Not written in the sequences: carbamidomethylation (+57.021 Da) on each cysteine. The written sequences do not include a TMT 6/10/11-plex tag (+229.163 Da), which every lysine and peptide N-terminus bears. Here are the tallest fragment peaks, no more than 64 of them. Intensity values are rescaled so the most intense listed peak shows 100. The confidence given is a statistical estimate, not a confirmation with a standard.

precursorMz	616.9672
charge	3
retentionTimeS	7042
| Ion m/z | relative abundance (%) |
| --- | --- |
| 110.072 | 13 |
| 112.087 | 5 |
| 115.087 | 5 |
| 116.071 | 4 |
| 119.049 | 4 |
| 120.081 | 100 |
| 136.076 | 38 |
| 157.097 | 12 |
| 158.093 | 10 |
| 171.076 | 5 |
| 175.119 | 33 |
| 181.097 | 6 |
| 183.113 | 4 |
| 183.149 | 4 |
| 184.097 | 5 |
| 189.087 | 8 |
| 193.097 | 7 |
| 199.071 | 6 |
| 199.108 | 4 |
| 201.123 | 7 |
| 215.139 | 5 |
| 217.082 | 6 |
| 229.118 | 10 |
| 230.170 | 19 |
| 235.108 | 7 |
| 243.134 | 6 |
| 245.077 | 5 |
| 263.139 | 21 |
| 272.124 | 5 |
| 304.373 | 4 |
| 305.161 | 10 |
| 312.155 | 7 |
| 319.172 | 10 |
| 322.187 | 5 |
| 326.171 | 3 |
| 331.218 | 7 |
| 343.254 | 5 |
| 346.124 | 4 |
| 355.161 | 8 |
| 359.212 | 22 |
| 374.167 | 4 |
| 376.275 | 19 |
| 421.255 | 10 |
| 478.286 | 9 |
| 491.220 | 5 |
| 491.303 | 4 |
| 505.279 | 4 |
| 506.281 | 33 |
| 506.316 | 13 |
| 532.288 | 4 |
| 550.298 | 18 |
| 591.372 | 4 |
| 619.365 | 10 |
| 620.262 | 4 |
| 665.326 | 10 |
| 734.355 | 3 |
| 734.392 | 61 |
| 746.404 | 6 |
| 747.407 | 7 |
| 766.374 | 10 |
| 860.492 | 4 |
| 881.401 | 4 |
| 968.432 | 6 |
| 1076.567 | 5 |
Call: EFIDFSDTDEVFR
Assignment confidence: confident, 99%
Alternative assignments: none found
Share of listed intensity explained: 63%
Backbone bonds with an ion: 12 of 12
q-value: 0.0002
Source protein: Exportin-4 (XPO4, Q9C0E2)
Organism: Homo sapiens
Fragment ions: imm R-NH3 (112.09) | imm F (120.08) | y1-NH3 (158.09) | y1 (175.12) | internal DT-CO (189.09) | internal DT-H2O (199.07) | internal ID-CO (201.12) | internal DT (217.08) | internal ID (229.12) | tag ion (230.17) | internal FS (235.11) | internal DE (245.08) | y2-NH3 (305.16) | y2 (322.19) | a1 (331.22) | internal TDE (346.12) | b1 (359.21) | y3 (421.26) | a2 (478.29) | b2 (506.28) | y4-H2O (532.29) | y4 (550.30) | a3 (591.37) | b3 (619.37) | y5 (665.33) | b4 (734.39) | y6 (766.37) | y7 (881.40) | y8 (968.43)

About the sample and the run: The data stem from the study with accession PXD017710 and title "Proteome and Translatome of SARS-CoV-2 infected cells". Species: Homo sapiens. Conditions of this sample: run type: fraction series; material: cells; fraction: 2. The enzyme used for digestion was trypsin. Acquisition details: instrument Q Exactive HF, fragmentation HCD.